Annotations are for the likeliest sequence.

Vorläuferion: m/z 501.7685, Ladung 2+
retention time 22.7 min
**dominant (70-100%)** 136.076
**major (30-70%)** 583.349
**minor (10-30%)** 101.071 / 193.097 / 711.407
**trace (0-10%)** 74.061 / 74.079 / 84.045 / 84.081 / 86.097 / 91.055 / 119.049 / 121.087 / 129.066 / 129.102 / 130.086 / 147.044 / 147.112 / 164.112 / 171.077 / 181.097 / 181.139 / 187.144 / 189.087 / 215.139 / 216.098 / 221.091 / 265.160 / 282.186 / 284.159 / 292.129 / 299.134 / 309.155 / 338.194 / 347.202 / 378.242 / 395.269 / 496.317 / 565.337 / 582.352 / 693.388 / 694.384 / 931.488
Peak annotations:
| m/z | ion |
|---|---|
| 74.06 | Imm-T |
| 84.05 | Imm-Q-NH3 |
| 86.10 | Imm-L/I |
| 101.07 | a2 |
| 129.07 | b2 |
| 136.08 | Imm-Y |
| 164.11 | y1-NH3 |
| 171.08 | internal ST-H2O |
| 181.14 | y1 |
| 187.14 | internal TL-CO |
| 189.09 | internal ST |
| 193.10 | internal GY-CO |
| 215.14 | internal TL |
| 216.10 | internal QS |
| 221.09 | internal GY |
| 265.16 | y2-NH3 |
| 282.19 | y2 |
| 292.13 | b3 |
| 347.20 | y6-H2O²⁺ |
| 378.24 | y3-NH3 |
| 395.27 | y3 |
| 496.32 | y4 |
| 565.34 | y5-H2O |
| 583.35 | y5 |
| 694.38 | y6-NH3 |
| 711.41 | y6 |
| 931.49 | y8 |
Peptide: AGYQSTLTR[+6.0201]
Match confidence: 99%
Calculated mass: 1001.5237 Da
Intensity explained: 87%
Protein: Fibrillin-1 (FBN1, P35555)
Location: 517-525

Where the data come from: The biological source of the sample is Homo sapiens. The sample: material: skin, inner arm (sun-protected); extract: cellular fraction (NaCl/CHAPS). The peptides come from proteins digested with trypsin. What were the spectra measured on? LTQ Orbitrap Velos.